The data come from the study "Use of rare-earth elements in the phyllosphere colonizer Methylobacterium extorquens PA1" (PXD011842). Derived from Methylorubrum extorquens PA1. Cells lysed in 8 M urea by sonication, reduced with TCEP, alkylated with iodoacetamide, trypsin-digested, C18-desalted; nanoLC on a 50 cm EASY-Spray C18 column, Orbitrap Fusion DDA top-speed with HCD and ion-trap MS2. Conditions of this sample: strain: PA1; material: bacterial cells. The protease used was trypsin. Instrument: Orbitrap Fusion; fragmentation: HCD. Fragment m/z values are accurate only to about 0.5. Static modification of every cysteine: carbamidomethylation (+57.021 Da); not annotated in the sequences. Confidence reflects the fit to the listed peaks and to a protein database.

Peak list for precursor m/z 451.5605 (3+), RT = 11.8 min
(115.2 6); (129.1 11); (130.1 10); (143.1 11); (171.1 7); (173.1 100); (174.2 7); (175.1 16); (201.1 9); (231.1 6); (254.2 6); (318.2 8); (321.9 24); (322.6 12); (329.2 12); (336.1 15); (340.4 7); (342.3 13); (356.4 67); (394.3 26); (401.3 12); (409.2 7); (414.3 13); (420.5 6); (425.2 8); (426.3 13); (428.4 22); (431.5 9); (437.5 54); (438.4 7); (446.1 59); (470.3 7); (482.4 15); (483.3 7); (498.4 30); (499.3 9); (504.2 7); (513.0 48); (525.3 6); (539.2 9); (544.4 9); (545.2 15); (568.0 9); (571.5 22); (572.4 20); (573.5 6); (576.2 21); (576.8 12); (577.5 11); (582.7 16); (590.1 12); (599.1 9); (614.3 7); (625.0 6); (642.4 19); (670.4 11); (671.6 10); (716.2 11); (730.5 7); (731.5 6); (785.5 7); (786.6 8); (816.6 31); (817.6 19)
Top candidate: (carb)-ERPSEGRPPER [0.85] or none of these [0.15]
Mods: carbamylation on the N-terminus | Formula: C54H89N21O20 | Calculated mass: 1351.6593 Da | Precursor error: +0.3 ppm | Explained intensity: 39% | Bond coverage: 8 of 10 | Organism: Methylorubrum extorquens | Neutral mass: 1351.660 Da | Order taken from the database: S4-E5, G6-R7
Fragment assignments: 173.1: b1, 175.1: y1, 321.9: b5++, 329.2: b2, 356.4: y6++, 401.3: y3, 409.2: b3-NH3, 426.3: b3, 428.4: b7++, 498.4: y4, 499.3: y4 M+1, 513.0: y9++, 525.3: b9++, 590.1: b10++, 642.4: b5